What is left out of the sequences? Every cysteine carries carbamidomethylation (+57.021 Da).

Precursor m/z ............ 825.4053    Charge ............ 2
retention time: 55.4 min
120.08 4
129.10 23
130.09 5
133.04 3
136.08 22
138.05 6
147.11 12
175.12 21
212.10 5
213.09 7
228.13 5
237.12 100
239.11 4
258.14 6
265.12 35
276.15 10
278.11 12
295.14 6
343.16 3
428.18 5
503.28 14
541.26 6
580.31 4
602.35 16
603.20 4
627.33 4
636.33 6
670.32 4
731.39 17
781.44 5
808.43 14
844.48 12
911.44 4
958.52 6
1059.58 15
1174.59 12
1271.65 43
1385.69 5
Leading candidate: TYNPDTNLEVNIEK
Reliability: almost certain, 99%
Modifications: none
Calculated monoisotopic mass: 1648.7944 Da
Intensity explained: 84%
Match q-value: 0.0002
Protein match: Alpha-macroglobulin receptor-binding domain-containing protein (DPMN_092859, A0A9D4L2A4)
Protein positions: 163-176
Organism: Dreissena polymorpha
Ion assignments:
- 129.10: y_1-H2O
- 130.09: y_1-NH3
- 136.08: immonium Y
- 147.11: y_1
- 212.10: internal-NP
- 213.09: internal-PD
- 228.13: internal-NL
- 237.12: a_2
- 258.14: y_2-H2O
- 265.12: b_2
- 276.15: y_2
- 278.11: internal-YN
- 343.16: internal-EVN
- 428.18: internal-NPDT
- 503.28: y_4
- 541.26: internal-PDTNL
- 602.35: y_5
- 627.33: y_11-H2O(2+)
- 636.33: y_11(2+)
- 731.39: y_6
- 844.48: y_7
- 958.52: y_8
- 1059.58: y_9
- 1174.59: y_10
- 1271.65: y_11
- 1385.69: y_12

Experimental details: The sample was prepared from Dreissena polymorpha. For digestion, trypsin was used. Instrument used: Q Exactive HF.